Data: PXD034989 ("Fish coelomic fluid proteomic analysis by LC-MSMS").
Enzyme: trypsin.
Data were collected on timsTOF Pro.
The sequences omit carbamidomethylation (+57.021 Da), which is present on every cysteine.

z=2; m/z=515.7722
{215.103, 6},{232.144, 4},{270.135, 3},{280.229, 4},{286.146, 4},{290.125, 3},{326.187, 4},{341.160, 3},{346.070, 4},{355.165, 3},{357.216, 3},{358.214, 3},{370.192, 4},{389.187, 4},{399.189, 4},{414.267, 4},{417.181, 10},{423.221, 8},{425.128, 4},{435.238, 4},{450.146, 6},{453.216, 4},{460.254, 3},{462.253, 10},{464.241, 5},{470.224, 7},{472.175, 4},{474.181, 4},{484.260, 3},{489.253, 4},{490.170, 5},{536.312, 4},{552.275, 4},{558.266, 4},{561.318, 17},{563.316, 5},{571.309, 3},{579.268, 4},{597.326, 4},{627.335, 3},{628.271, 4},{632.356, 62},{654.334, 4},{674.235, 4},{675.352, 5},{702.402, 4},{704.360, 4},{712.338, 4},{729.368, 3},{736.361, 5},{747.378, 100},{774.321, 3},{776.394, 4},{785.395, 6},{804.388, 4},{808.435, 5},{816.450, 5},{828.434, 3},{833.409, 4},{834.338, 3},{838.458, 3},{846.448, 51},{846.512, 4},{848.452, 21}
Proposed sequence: SPVDAVMVGR, probability 99%
Chemical formula: C43H75N13O14S
Calculated monoisotopic mass: 1029.5277 Da
Mass error: +2.1 ppm
Explained intensity: 55%
Bonds covered: 6 of 9
Protein: Vitronectin a (vtna, A0A8C9YRG2)
Measured neutral mass: 1029.530 Da
Order not shown by the fragments: S1-P2, M7-V8, G9-R10
Peak labels: int. VD 215.10; y2 232.14; b4 399.19; int. DAVM 417.18; y4 462.25; b5 470.22; y5 561.32; y6 632.36; y7-H2O 729.37; y7 747.38; y8-H2O 828.43; y8 846.45